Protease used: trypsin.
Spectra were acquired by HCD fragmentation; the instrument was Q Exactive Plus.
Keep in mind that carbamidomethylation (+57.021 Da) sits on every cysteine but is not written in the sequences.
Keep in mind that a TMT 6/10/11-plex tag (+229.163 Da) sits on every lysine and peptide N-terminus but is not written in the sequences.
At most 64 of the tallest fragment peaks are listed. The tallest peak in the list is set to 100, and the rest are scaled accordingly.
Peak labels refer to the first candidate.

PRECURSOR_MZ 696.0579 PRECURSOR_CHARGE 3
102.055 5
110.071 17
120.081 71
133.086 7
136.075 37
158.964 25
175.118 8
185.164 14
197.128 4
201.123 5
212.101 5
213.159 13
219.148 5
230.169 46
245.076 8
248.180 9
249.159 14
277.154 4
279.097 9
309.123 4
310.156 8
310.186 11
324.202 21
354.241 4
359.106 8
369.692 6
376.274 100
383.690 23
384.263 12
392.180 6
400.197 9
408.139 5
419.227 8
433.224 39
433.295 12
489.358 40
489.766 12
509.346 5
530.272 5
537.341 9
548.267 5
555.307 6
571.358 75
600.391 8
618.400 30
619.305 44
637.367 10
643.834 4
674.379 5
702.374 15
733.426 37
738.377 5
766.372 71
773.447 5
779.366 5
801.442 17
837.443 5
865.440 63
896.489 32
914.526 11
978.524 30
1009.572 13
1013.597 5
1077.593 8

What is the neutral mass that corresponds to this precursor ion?
It comes to 2085.152 Da, via (m/z − 1.00728) × 3.

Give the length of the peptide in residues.
Peptide length = 15 residues.

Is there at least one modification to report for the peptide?
Yes, modified as follows: oxidation on M2.

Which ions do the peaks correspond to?
102.055 -> immonium E, 120.081 -> immonium F, 136.075 -> immonium Y, 185.164 -> VL-CO internal, 213.159 -> VL internal, 230.169 -> tag ion, 245.076 -> DE internal, 249.159 -> LY-CO internal, 277.154 -> LY internal, 279.097 -> YD internal, 376.274 -> y1, 392.180 -> LYD internal, 408.139 -> YDE internal, 489.358 -> y2, 548.267 -> b4, 555.307 -> b5-CH4SO, 600.391 -> y3-H2O, 618.400 -> y3, 619.305 -> b5, 702.374 -> b6-CH4SO, 733.426 -> y4, 738.377 -> a6, 766.372 -> b6, 801.442 -> b7-CH4SO, 837.443 -> a7, 865.440 -> b7, 896.489 -> y5, 914.526 -> b8-CH4SO, 978.524 -> b8, 1009.572 -> y6, 1013.597 -> b9-CH4SO, 1077.593 -> b9

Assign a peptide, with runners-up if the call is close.
GM(ox)GGAFVLVLYDEIK (0.99)

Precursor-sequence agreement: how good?
With a calculated m/z of 696.0601, the error comes to -3.2 ppm.